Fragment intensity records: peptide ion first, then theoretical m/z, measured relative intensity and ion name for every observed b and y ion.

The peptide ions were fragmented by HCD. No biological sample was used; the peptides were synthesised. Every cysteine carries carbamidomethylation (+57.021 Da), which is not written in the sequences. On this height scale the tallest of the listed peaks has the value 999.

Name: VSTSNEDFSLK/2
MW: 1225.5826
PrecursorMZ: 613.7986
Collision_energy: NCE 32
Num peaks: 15
147.113 999 y1+
187.108 342 b2+
260.197 202 y2+
288.155 486 b3+
347.229 287 y3+
375.187 42 b4+
494.297 264 y4+
564.264 155 y10++
609.324 374 y5+
733.300 30 b7+
738.367 267 y6+
852.410 545 y7+
939.442 622 y8+
1040.490 635 y9+
1127.521 579 y10+

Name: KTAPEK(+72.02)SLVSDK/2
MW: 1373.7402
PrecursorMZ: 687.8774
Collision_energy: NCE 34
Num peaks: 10
147.113 274 y1+
398.240 334 b4+
424.740 50 y7++
448.240 490 y4+
489.261 26 y8++
527.282 174 b5+
648.356 758 y6+
727.398 66 b6+
848.472 808 y7+
977.515 999 y8+

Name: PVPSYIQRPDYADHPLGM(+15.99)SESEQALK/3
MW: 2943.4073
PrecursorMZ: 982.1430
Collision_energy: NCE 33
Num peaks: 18
147.113 780 y1+
197.128 999 b2+
260.197 611 y2+
331.234 325 y3+
459.293 262 y4+
653.321 907 y12++
675.367 201 y6+
820.397 262 b14++
891.442 405 y8+
1095.499 513 y10+
1153.600 482 b10+
1208.583 287 y11+
1305.635 893 y12+
1307.598 981 b23++
1374.650 750 y24++
1442.694 329 y13+
1502.727 618 b13+
1639.786 373 b14+

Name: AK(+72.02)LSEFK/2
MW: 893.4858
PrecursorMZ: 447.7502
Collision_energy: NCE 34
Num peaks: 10
147.113 444 y1+
272.160 547 b2+
294.181 999 y2+
312.174 17 y5++
385.245 62 b3+
412.232 52 y6++
423.224 107 y3+
510.256 603 y4+
623.340 961 y5+
823.456 194 y6+

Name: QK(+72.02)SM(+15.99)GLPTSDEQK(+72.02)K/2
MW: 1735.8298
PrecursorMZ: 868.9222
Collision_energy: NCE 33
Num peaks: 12
147.113 82 y1+
329.182 163 b2+
347.229 117 y2+
416.214 54 b3+
475.287 55 y3+
604.330 90 y4+
719.357 47 y5+
806.389 99 y6+
907.437 41 y7+
1004.490 999 y8+
1174.595 137 y10+
1408.662 52 y12+

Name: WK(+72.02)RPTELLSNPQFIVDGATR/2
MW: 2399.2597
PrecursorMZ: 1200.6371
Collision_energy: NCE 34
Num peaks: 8
175.119 166 y1+
387.203 47 b2+
404.225 999 y4+
543.304 87 b3+
1103.584 52 y10+
1183.647 41 b9+
1297.690 47 b10+
1997.049 66 b16+

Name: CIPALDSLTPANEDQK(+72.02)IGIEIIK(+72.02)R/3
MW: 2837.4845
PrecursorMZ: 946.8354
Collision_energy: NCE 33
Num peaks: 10
175.119 358 y1+
375.235 155 y2+
488.319 114 y3+
601.403 167 y4+
730.446 206 y5+
843.530 106 y6+
900.551 999 y7+
1013.635 378 y8+
1213.751 140 y9+
1456.837 68 y11+

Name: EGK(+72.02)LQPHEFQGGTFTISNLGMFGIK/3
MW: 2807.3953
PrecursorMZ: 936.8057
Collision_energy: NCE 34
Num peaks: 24
147.113 258 y1+
187.071 38 b2+
260.197 90 y2+
317.218 219 y3+
387.187 740 b3+
464.287 370 y4+
500.271 100 b4+
595.327 104 y5+
628.330 38 b5+
652.349 493 y6+
662.320 62 b11++
765.433 217 y7+
862.442 132 b7+
879.476 332 y8+
966.508 999 y9+
991.484 141 b8+
1079.592 427 y10+
1138.553 167 b9+
1180.639 366 y11+
1266.611 94 b10+
1323.633 49 b11+
1327.708 154 y12+
1380.654 60 b12+
1542.798 81 y15+

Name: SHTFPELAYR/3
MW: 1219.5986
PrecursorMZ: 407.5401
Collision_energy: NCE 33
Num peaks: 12
175.119 591 y1+
225.098 651 b2+
285.637 15 b5++
326.146 632 b3+
338.182 371 y2+
350.158 15 b6++
409.219 999 y3+
473.214 494 b4+
522.303 654 y4+
570.267 26 b5+
651.346 144 y5+
699.310 88 b6+

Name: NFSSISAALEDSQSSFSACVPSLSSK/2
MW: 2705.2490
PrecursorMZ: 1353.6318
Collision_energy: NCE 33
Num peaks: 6
147.113 120 y1+
262.119 210 b2+
321.177 140 y3+
434.261 159 y4+
618.346 999 y6+
948.482 194 y9+

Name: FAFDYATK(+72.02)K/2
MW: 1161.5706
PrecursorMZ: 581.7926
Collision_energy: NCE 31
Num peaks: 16
147.113 194 y1+
219.113 999 b2+
341.692 11 y5++
347.229 360 y2+
366.181 37 b3+
448.277 407 y3+
472.740 45 y7++
481.208 34 b4+
508.740 31 b8++
519.314 450 y4+
644.271 27 b5+
682.377 738 y5+
715.309 8 b6+
797.404 777 y6+
944.472 798 y7+
1015.509 250 y8+

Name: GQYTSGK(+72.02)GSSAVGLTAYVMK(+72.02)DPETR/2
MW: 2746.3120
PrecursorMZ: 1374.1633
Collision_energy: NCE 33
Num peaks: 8
175.119 114 y1+
186.087 175 b2+
276.167 229 y2+
502.262 999 y4+
617.289 112 y5+
794.368 456 b7+
1382.662 223 y11+
1552.768 135 y13+

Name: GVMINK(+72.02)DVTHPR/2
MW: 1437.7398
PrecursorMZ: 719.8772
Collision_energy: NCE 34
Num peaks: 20
157.097 137 b2+
175.119 300 y1+
272.172 572 y2+
288.138 345 b3+
401.222 34 b4+
409.231 189 y3+
462.749 52 y7++
510.278 225 y4+
515.265 15 b5+
519.770 130 y8++
576.312 100 y9++
609.347 291 y5+
641.832 65 y10++
715.381 22 b6+
724.374 464 y6+
924.490 325 y7+
1038.533 999 y8+
1151.617 369 y9+
1167.583 30 b10+
1282.657 141 y10+

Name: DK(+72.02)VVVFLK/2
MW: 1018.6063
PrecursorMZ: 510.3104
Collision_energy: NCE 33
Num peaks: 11
147.113 612 y1+
260.197 506 y2+
316.150 922 b2+
407.265 578 y3+
415.219 300 b3+
452.797 44 y7++
506.334 365 y4+
514.287 134 b4+
605.402 647 y5+
613.356 76 b5+
704.471 999 y6+